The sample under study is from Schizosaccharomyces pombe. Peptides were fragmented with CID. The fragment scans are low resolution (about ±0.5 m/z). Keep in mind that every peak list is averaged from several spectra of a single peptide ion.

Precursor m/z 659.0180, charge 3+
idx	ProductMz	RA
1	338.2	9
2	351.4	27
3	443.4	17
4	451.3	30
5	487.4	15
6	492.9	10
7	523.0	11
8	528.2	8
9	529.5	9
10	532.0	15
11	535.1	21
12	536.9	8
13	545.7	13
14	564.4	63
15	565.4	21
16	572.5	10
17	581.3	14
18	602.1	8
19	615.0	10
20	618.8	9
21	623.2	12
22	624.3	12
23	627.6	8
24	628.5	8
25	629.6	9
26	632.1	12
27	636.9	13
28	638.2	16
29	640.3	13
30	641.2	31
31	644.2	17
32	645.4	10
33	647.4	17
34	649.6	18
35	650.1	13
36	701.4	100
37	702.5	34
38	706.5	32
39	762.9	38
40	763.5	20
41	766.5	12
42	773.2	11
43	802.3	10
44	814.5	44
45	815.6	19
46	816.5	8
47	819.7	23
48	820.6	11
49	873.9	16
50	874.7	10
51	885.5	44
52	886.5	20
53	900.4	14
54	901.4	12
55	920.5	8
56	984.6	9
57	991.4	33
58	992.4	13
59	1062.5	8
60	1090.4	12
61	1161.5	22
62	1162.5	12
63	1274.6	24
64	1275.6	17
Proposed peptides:
1) GSLDRDEFAVALHLIYR (99%)
PTMs: none
Elemental formula: C89H139N25O26
Bond coverage: 11 of 16
Source protein: Actin cytoskeleton-regulatory complex protein pan1 (pan1, Q10172)
Location: 872-888
Taxon: Schizosaccharomyces pombe
Order not shown by the fragments: S2-D6, Y16-R17
Annotation:
y2 338.2
y5(2+) 351.4
y7(2+) 443.4
y3 451.3
y8(2+) 492.9
y9(2+) 528.2
b10-H2O(2+) 536.9
b10(2+) 545.7
y4 564.4
y4+i 565.4
b11(2+) 581.3
y10(2+) 602.1
y16(3+) 640.3
b6 644.2
y5 701.4
y5+i 702.5
b13(2+) 706.5
b14(2+) 762.9
y6 814.5
y6+i 815.6
b15(2+) 819.7
y7 885.5
y7+i 886.5
b8 920.5
y8 984.6
b9 991.4
b9+i 992.4
b10 1090.4
b11 1161.5
b11+i 1162.5
b12 1274.6
b12+i 1275.6